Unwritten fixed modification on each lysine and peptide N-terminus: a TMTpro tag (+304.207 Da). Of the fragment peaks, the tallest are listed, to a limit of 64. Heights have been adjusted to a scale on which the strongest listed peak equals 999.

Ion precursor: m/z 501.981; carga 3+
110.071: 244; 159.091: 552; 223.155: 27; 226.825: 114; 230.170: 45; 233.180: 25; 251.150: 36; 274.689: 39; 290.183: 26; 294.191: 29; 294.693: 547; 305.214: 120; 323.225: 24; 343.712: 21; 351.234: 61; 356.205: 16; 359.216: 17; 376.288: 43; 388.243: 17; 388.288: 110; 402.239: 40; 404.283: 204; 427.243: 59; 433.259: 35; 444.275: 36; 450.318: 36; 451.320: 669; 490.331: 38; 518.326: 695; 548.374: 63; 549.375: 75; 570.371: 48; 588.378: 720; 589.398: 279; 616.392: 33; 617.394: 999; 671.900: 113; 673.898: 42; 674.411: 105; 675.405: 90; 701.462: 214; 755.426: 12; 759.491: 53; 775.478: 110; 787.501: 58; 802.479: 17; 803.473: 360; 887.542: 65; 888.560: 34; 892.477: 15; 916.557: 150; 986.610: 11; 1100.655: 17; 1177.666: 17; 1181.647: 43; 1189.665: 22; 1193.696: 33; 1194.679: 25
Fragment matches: 451.320 [y(1)], 588.378 [y(2)], 294.693 [y(2)^2], 701.462 [y(3)], 351.234 [y(3)^2], 887.542 [y(4)], 444.275 [y(4)^2], 986.610 [y(5)], 1100.655 [y(6)], 404.283 [b(1)], 518.326 [b(2)], 617.394 [b(3)], 803.473 [b(4)], 916.557 [b(5)], 570.371 [y(2)-H2O], 376.288 [a(1)], 490.331 [a(2)], 589.398 [a(3)], 775.478 [a(4)], 888.560 [a(5)], 223.155 [int(LH-CO)], 251.150 [int(LH)], 110.071 [imm(H)], 159.091 [imm(W)], 305.214 [whole tag]
Call: VNVWLHK
P(correct): 99%
Monoisotopic mass: 1502.9219 Da | Intensity explained: 81% | Cleavages seen: 6 of 6 | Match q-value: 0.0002 | Precursor neutral mass: 1502.921 Da | Order taken from the database: none

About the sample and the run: Protein cleavage by trypsin. Acquired on Orbitrap Fusion Lumos.